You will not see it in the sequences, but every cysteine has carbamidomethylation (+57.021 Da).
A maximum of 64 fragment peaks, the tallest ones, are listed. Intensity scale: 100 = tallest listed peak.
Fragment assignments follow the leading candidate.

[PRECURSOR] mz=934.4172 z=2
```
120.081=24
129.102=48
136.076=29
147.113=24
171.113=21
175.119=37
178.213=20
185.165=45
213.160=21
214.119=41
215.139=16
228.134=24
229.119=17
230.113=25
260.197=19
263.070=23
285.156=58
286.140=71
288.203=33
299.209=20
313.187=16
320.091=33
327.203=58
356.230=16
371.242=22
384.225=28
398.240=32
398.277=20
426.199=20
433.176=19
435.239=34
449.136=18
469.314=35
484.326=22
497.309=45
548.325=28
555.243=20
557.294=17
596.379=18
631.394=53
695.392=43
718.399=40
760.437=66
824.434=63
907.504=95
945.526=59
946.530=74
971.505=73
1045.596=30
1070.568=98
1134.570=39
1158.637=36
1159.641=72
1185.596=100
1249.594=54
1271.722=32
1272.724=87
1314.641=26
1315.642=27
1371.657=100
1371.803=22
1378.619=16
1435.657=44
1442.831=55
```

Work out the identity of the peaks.
120.081: imm. F | 136.076: imm. Y | 171.113: b2 | 175.119: y1 | 286.140: b3 | 288.203: y2 | 320.091: internal GDM[+15.9949] | 371.242: y3-CH4SO | 426.199: b5-CH4SO | 433.176: b4 | 435.239: y3 | 449.136: internal DM[+15.9949]GE | 484.326: y4-CH4SO | 548.325: y4 | 555.243: b6-CH4SO | 631.394: y5-CH4SO | 695.392: y5 | 760.437: y6-CH4SO | 824.434: y6 | 907.504: y7-CH4SO | 971.505: y7 | 1070.568: y8-CH4SO | 1134.570: y8 | 1185.596: y9-CH4SO | 1249.594: y9 | 1314.641: y10-CH4SO | 1315.642: y10-CH4SO isotope | 1371.657: y11-CH4SO | 1435.657: y11

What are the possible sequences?
LGDM[+15.9949]GEDYFEFLM[+15.9949]LR
Confidence: secure

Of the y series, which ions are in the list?
y1, y2, y3, y4, y5, y6, y7, y8, y9 and y11.

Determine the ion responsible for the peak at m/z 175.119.
Identity of m/z 175.119: y1 - the last residue (R), charge 1+.

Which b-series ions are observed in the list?
b2, b3 and b4.

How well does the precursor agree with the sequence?
Compared with the calculated m/z (934.4157), the error amounts to +1.6 ppm.